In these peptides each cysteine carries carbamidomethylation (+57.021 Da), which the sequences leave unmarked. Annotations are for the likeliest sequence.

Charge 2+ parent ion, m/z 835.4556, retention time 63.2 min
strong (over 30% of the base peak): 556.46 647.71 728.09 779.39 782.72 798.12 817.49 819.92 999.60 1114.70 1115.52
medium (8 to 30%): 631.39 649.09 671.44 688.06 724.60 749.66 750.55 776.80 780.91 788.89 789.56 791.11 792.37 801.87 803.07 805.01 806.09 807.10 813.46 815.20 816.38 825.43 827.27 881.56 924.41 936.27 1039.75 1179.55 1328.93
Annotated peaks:
631.39,y6
789.56,y8 +GT
999.60,y10 +PI
1114.70,y11 +D
1328.93,y13 +TI
556.46,b5
671.44,b6 +D
881.56,b8 +PI
1039.75,b10 +GT
750.55,b7-H2O
1115.52,y11 M+1
Call: IDITIDPIGTLSNQIG - highly likely
PTMs: none
Molecular formula: C73H124N18O26
Calculated mass: 1668.8934 Da
Intensity explained: 31%
From protein: Oxaloacetate tautomerase YisK (yisK, O06724)
Taxon: Bacillus subtilis

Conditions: Biological source: Bacillus subtilis subsp. subtilis str. 168. The sample: strain: 168 trp+; material: cells (intracellular proteins); extract: Lys-C digest; method: LTQ Orbitrap Elite, CID. Fragmentation | CID. Low-resolution MS/MS; allow 0.5 m/z on fragment masses.